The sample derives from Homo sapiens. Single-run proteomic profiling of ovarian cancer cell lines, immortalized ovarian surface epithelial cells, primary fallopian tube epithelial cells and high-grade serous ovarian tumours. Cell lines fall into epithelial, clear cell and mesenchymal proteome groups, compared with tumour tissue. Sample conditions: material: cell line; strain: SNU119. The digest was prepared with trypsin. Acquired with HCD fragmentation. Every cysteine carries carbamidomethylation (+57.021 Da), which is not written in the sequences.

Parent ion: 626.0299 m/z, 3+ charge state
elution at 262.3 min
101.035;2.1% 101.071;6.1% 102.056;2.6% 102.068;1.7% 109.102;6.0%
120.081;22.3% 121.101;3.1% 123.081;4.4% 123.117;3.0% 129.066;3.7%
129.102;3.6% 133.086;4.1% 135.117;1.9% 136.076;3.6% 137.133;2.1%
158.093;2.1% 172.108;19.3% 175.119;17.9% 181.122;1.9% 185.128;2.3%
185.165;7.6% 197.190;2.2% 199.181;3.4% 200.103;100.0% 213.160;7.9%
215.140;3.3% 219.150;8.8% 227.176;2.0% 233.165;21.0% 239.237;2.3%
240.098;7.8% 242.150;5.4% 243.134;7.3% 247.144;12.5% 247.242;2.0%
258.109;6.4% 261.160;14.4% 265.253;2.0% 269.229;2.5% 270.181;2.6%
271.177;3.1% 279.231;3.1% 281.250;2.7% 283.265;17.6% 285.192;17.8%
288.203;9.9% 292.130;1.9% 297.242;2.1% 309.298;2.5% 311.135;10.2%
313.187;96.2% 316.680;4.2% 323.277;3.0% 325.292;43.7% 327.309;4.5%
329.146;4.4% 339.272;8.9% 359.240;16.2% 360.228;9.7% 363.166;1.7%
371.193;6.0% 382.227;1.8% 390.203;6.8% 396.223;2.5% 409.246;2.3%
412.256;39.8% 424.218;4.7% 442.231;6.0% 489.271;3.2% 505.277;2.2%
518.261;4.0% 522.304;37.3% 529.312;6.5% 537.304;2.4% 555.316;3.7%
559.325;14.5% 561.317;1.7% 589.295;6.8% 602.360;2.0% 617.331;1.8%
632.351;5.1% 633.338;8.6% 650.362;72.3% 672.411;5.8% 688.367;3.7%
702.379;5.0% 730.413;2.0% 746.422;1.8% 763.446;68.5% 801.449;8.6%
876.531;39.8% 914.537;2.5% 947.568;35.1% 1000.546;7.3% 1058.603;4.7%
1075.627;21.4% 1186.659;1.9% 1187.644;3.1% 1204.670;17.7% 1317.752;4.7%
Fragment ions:
mz,ion
101.04,b1
101.07,imm(Q)
102.06,imm(E)
120.08,imm(F)
136.08,imm(Y)
158.09,y1-NH3
172.11,a2
175.12,y1
185.13,internal-AL
185.17,internal-VL-CO
199.18,internal-LI-CO
200.10,b2
213.16,internal-VL
215.14,internal-LE-CO
219.15,internal-VF-CO
227.18,internal-LI
233.17,internal-FL-CO
240.10,internal-EQ-H2O
242.15,internal-IQ
243.13,internal-LE
247.14,internal-VF
258.11,internal-EQ
261.16,internal-FL
271.18,y2-NH3
285.19,a3
288.20,y2
292.13,internal-QY
311.14,internal-EQA-H2O
313.19,b3
329.15,internal-EQA
359.24,y3
360.23,internal-LVF
363.17,internal-QYA
371.19,internal-LEQ
382.23,y6²⁺
390.20,internal-FLE
412.26,b4
442.23,internal-LEQA
489.27,internal-VFLE
505.28,y4-NH3
518.26,internal-FLEQ
522.30,y4
559.33,b5
633.34,y5-NH3
650.36,y5
672.41,b6
746.42,y6-NH3
763.45,y6
801.45,b7
876.53,y7
947.57,y8
1000.55,b9
1058.60,y9-NH3
1075.63,y9
1186.66,y10-H2O
1187.64,y10-NH3
1204.67,y10
1317.75,y11
Rank 1: (carb)-GVLVFLEQALIQYALR
Confidence: very high, 99%
Modified residues: carbamylation on the N-terminus; Chemical formula: C88H142N22O23; Theoretical neutral mass: 1875.0618 Da; Mass error: +3.2 ppm; Explained intensity: 82%; Residues the ladder does not order: none